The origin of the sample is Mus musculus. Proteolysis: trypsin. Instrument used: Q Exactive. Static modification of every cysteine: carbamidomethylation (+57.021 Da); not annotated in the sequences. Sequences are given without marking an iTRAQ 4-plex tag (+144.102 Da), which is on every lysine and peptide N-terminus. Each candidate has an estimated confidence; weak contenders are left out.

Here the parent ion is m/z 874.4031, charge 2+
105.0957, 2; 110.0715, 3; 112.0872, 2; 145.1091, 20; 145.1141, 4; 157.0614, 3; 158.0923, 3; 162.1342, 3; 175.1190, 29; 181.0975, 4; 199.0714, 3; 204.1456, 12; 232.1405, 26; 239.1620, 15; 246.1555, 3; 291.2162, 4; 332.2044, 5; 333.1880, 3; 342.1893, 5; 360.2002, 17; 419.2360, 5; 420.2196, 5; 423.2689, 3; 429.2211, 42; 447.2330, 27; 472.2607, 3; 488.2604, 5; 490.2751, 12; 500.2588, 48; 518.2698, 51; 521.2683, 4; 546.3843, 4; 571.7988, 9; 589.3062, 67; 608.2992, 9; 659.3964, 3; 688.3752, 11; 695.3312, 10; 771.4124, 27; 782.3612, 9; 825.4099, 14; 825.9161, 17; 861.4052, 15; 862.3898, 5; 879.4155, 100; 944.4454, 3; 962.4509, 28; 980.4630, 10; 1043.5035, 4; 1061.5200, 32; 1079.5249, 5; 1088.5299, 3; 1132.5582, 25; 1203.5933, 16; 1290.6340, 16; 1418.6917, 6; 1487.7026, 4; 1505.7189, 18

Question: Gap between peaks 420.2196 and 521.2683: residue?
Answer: The residue matching the gap of 101.0487 is threonine (T), residue mass 101.0477.

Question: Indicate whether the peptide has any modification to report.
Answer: Yes, modified as follows: phosphorylation on T7.

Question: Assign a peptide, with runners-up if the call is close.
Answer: SQSAAVT(ph)PSSSTSSAR (confident)

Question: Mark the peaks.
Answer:
112.0872 imm(R-NH3)
145.1091 tag ion
158.0923 y1-NH3
175.1190 y1
204.1456 a1
232.1405 b1
246.1555 y2
332.2044 a2
333.1880 y3
342.1893 b2-H2O
360.2002 b2
419.2360 a3
420.2196 y4
429.2211 b3-H2O
447.2330 b3
490.2751 a4
500.2588 b4-H2O
518.2698 b4
521.2683 y5
589.3062 b5
608.2992 y6
688.3752 b6
695.3312 y7
771.4124 b7-H3PO4
782.3612 y8
825.4099 p-H3PO4++
825.9161 p-H3PO4++ isotope
861.4052 y9-H2O
862.3898 y9-NH3
879.4155 y9
962.4509 y10-H3PO4
1061.5200 y11-H3PO4
1132.5582 y12-H3PO4
1203.5933 y13-H3PO4
1290.6340 y14-H3PO4
1418.6917 y15-H3PO4